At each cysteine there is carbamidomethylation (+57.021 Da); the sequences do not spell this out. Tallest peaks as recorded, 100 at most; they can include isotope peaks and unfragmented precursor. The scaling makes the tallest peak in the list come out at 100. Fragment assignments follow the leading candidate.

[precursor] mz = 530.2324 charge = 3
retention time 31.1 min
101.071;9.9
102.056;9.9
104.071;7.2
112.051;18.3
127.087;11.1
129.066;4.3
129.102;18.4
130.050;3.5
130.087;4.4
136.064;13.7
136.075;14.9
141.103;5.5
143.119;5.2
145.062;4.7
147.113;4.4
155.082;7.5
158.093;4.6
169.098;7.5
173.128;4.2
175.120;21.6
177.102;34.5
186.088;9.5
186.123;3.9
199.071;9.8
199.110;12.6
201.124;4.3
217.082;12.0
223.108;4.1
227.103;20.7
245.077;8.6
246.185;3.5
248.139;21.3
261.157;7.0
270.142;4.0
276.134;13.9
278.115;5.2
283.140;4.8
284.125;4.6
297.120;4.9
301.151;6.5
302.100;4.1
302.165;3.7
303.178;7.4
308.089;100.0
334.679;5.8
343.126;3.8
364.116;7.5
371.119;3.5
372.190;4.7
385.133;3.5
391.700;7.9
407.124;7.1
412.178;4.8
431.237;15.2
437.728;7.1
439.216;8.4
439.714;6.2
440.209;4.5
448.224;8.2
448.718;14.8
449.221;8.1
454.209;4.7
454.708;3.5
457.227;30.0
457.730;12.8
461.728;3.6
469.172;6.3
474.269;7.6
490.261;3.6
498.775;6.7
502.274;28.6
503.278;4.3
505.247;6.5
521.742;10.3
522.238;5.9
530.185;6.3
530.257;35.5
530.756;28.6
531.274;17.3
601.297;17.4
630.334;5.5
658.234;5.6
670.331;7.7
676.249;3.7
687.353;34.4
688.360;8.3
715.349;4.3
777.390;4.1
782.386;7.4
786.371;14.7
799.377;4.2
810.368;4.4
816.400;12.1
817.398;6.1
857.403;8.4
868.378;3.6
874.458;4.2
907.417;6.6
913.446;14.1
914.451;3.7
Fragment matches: 175.12 -> y1 +R | 303.18 -> y2 +Q | 431.24 -> y3 +Q | 502.27 -> y4 +A | 630.33 -> y5 +Q | 687.35 -> y6 +G | 816.40 -> y7 +E | 913.45 -> y8 +P | 457.23 -> y8^2+ | 245.08 -> b2 +N(deam)E | 302.10 -> b3 +G | 676.25 -> b7 | 158.09 -> y1-NH3 | 670.33 -> y6-NH3 | 799.38 -> y7-NH3 | 448.22 -> y8-H2O^2+ | 448.72 -> y8-NH3^2+ | 371.12 -> b4-H2O | 658.23 -> b7-H2O | 217.08 -> a2 | 284.13 -> int(PEG) | 101.07 -> immonium Q | 102.06 -> immonium E | 449.22 -> y8-NH3^2+ isotope | 457.73 -> y8^2+ isotope | 503.28 -> y4 isotope | 688.36 -> y6 isotope | 817.40 -> y7 isotope | 914.45 -> y8 isotope
Likeliest peptide: N(deam)EGSESAPEGQAQQR
Probability: 0.98
Modifications: deamidation on N1
Calculated mass: 1587.6761 Da
Matched intensity: 31%
Source protein: Y-box-binding protein 1 (YBX1, P67809)
Species: Homo sapiens
Precursor neutral mass: 1587.675 Da

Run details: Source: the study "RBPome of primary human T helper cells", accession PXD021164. In terms of species, the sample is from Homo sapiens. Sample conditions: material: CD4+ T helper cells (TH0 culture); treatment: UV crosslinking; extract: oligo-dT RNA interactome capture eluate, RNase treated. Digestion was done with trypsin. The instrument was Q Exactive HF, and the fragmentation method was HCD.